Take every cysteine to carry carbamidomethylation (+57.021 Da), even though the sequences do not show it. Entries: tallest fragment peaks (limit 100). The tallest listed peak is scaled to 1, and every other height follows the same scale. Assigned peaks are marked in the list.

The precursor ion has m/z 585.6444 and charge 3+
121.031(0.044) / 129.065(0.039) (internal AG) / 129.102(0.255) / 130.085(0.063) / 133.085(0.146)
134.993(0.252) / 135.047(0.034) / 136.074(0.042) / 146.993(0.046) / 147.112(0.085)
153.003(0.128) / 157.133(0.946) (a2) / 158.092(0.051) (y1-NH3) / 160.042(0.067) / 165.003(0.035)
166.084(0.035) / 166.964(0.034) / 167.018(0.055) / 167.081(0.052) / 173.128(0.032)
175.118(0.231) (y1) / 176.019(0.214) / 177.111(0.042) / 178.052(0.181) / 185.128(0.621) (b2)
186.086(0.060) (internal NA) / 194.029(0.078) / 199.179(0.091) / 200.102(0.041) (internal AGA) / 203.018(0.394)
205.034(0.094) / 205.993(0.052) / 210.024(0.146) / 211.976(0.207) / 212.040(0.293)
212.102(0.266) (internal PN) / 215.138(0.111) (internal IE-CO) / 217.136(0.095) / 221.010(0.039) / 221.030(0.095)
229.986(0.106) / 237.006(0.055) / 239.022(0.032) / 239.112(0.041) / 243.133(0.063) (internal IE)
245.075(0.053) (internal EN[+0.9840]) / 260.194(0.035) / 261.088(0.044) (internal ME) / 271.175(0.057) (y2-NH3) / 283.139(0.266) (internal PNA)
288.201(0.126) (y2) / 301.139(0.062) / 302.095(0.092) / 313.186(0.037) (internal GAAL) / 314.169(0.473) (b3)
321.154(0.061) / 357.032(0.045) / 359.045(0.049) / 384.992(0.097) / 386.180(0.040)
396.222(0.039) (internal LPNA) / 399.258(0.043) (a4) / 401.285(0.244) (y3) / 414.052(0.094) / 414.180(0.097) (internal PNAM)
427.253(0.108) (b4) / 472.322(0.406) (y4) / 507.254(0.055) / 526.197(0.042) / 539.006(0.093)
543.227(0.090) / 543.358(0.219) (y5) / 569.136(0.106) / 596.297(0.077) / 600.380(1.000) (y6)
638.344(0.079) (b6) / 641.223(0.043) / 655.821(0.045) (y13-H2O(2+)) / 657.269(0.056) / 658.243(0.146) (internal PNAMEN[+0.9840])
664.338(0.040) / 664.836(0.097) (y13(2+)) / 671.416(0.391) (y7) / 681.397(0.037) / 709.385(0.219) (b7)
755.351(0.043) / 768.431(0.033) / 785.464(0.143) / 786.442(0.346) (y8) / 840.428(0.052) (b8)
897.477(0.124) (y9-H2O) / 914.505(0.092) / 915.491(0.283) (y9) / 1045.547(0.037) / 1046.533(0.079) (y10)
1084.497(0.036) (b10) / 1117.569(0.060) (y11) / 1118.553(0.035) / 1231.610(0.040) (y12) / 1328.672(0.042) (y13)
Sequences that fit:
#1 AIELPNAMEN[+0.9840]AGAALIR (prob. 98%)
Modified residues: deamidation on N10; Formula: C75H127N21O25S; Precursor error: +4.6 ppm; Order not fixed by the main ion series: A1-I2

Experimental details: The biological material was derived from Arabidopsis thaliana. Enzymatic digestion was performed using trypsin. The measurements were made on Q Exactive.